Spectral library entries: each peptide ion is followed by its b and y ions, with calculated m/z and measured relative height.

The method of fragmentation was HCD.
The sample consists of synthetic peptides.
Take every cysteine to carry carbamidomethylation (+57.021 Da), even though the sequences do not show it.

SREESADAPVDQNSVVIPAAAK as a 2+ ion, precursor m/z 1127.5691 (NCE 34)
147.113 95 y1
289.187 153 y3
360.224 69 y4
457.277 999 y5
502.226 88 b4
570.361 138 y6
743.824 267 b14²⁺
775.322 534 b7
846.359 354 b8
1042.480 126 b10
1157.507 297 b11
1684.777 224 b16
1797.861 274 b17

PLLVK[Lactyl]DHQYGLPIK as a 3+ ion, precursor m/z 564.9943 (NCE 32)
147.113 999 y1
211.144 675 b2
260.197 96 y2
324.228 193 b3
357.250 391 y3
423.297 61 b4
438.253 4 b7²⁺
470.334 12 y4
478.272 22 y8²⁺
527.355 115 y5
535.785 45 y9²⁺
612.325 83 b10²⁺
635.843 154 y10²⁺
668.867 13 b11²⁺
685.377 389 y11²⁺
690.419 177 y6
717.393 15 b12²⁺
741.919 661 y12²⁺
798.461 205 y13²⁺
875.499 45 b7
955.536 65 y8
1003.557 19 b8
1070.563 119 y9
1223.642 15 b10
1270.679 66 y10
1336.726 35 b11
1369.747 6 y11

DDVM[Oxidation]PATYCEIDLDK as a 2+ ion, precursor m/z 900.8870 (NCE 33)
147.113 120 y1
231.061 275 b2
262.140 167 y2
330.130 999 b3
375.224 105 y3
477.165 177 b4
490.251 183 y4
603.335 112 y5
732.377 67 y6